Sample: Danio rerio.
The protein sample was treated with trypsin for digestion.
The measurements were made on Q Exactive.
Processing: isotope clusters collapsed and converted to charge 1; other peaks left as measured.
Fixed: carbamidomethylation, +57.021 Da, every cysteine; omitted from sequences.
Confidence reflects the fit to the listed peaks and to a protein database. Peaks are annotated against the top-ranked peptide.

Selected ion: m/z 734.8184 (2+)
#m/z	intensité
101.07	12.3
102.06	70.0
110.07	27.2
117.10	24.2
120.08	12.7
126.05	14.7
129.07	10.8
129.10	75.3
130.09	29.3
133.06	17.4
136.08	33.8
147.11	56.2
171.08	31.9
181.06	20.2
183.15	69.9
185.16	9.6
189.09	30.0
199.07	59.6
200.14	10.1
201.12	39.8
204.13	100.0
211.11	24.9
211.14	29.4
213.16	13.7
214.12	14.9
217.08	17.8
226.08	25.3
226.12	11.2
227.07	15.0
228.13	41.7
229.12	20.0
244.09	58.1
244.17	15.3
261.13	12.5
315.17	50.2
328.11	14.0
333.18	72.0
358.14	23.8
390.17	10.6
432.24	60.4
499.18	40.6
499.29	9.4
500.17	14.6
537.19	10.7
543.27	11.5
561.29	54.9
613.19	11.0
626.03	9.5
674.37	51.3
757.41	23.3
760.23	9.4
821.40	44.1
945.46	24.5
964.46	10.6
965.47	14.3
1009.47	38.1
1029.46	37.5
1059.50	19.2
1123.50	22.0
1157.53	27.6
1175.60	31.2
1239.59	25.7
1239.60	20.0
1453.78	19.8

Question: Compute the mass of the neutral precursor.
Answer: The neutral mass is 1467.622 Da, from (m/z − 1.00728) × 2.

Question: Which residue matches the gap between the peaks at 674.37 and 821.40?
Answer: Here the gap is 147.03, a match for methionine (M) with oxidation with its residue mass of 147.04.

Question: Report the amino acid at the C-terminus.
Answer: Residue: lysine (K).

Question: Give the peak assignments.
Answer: [(147.11, "y1 +K"), (204.13, "y2 +G"), (333.18, "y3 +E"), (432.24, "y4 +V"), (561.29, "y5 +E"), (674.37, "y6 +L"), (821.40, "y7 +M[+15.9949]"), (1009.47, "y9 +GM"), (217.08, "b2 +ES"), (129.10, "y1-H2O"), (130.09, "y1-NH3"), (315.17, "y3-H2O"), (543.27, "y5-H2O"), (757.41, "y7-CH4SO"), (199.07, "b2-H2O"), (328.11, "b3-H2O"), (499.18, "b5-H2O"), (500.17, "b5-NH3"), (102.06, "a1"), (189.09, "a2"), (201.12, "int EV-CO"), (211.11, "int EV-H2O"), (226.08, "int EN-H2O"), (229.12, "int EV"), (244.09, "int EN"), (261.13, "int M[+15.9949]L"), (390.17, "int M[+15.9949]LE")]

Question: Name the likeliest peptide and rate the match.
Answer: {"ESENGMM[+15.9949]LEVEGK": 0.98}